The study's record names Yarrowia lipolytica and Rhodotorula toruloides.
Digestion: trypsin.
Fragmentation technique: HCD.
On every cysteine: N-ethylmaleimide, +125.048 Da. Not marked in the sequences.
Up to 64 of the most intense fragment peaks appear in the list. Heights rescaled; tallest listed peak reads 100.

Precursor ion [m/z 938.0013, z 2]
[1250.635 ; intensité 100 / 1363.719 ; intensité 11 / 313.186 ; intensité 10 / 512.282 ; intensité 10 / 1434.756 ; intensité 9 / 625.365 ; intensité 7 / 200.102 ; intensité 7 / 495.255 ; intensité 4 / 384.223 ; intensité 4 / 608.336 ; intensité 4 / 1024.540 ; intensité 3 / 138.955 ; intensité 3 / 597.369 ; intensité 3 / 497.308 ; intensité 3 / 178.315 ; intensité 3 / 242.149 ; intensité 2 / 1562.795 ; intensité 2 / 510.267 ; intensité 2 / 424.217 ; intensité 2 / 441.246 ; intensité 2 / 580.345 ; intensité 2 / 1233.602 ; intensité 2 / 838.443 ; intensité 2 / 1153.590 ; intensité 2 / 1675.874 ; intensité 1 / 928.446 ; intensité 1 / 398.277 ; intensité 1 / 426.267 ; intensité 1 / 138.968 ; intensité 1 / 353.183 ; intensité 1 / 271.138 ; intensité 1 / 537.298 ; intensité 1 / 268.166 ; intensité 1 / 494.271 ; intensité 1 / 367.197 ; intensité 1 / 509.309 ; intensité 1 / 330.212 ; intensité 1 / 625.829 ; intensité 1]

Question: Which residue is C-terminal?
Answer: R = arginine.

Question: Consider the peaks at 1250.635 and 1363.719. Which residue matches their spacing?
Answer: The peaks are 113.084 apart, matching leucine or isoleucine (L/I) with residue mass 113.084.

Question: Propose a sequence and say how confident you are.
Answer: AQLQAIPESVTNIAYTR (very high, 99%)

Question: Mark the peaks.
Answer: 200.102 -> b2, 242.149 -> internal QL, 313.186 -> b3, 424.217 -> b4-NH3, 426.267 -> internal LQAI, 441.246 -> b4, 494.271 -> b5-H2O, 495.255 -> b5-NH3, 510.267 -> y4, 512.282 -> b5, 597.369 -> a6, 608.336 -> b6-NH3, 625.365 -> b6, 625.829 -> y11++, 838.443 -> y7, 1024.540 -> y9, 1153.590 -> y10, 1233.602 -> y11-NH3, 1250.635 -> y11, 1363.719 -> y12, 1434.756 -> y13

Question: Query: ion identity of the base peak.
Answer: The signal at m/z 1250.635 is annotated y11: the last 11 residues (PESVTNIAYTR), charge 1+.

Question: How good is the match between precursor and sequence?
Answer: Error in ppm: -0.9 (calculated m/z 938.0022).

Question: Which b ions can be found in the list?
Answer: b2, b3, b4, b5 and b6.